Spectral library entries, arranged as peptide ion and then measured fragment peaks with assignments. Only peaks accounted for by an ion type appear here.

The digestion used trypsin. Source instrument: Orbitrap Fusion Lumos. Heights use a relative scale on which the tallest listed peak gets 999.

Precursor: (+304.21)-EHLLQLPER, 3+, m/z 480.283
110.071|326 H immonium
175.119|209 y1
214.154|27 int(LQ-CO)
227.103|39 int(PE)
242.149|68 int(LQ)
286.161|833 b2++
342.703|304 b3++
355.234|39 int(LLQ)
384.187|325 y3-NH3
399.246|83 b4++
401.213|391 y3
406.261|141 a1
434.257|823 b1
463.274|96 b5++
497.270|41 y4-NH3
503.295|30 y8++
514.297|296 y4
543.321|214 a2
571.315|999 b2
624.344|99 y5-H2O
625.329|178 y5-NH3
642.356|553 y5
656.404|33 a3
684.400|111 b3
738.417|15 y6-NH3
755.439|647 y6
797.485|46 b4
868.524|148 y7
1005.583|36 y8
Confidence: secure, 99%

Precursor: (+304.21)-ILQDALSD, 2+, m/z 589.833
201.123|79 int(LS)
203.066|53 y2-H2O
221.076|240 y2
242.150|36 int(LQ)
244.093|137 int(QD)
305.214|46 intact tag
316.150|33 y3-H2O
357.176|170 int(LQD)
390.304|68 a1
418.298|748 b1
531.381|558 b2
659.441|101 b3
757.441|55 b4-NH3
774.466|999 b4
817.509|75 a5
845.503|670 b5
930.590|45 a6
958.593|69 b6
Confidence: secure, 99%